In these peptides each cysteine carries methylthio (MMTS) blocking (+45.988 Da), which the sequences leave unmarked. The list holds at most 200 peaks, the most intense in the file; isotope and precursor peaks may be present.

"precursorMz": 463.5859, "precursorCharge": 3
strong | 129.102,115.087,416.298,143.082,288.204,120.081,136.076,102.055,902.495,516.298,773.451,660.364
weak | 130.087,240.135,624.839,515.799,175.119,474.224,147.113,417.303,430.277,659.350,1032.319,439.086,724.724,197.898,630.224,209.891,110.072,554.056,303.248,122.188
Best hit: AASEKEIEDIRK (very strong, 99%)
PTMs: none
Calculated monoisotopic mass: 1387.7307 Da
Precursor mass error: +3.7 ppm
Intensity explained: 60%
Cleavages seen: 8 of 11
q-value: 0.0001
Species: Diaphorina citri
Precursor neutral mass: 1387.736 Da
Stretches of unproven order: S3-E4, E8-D9, I10-R11
Ions assigned:
E immonium 102.055
a2 115.087
y1-H2O 129.102
y1-NH3 130.087
b2 143.082
y1 147.113
y3 416.298
y3 M+1 417.303
y8^2 515.799
y11^2 659.350
y5 660.364
y6 773.451
y7 902.495

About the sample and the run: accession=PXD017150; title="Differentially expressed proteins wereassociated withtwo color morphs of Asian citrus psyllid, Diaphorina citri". The sample derives from Diaphorina citri. Protease: trypsin. Analysis was carried out on Q Exactive.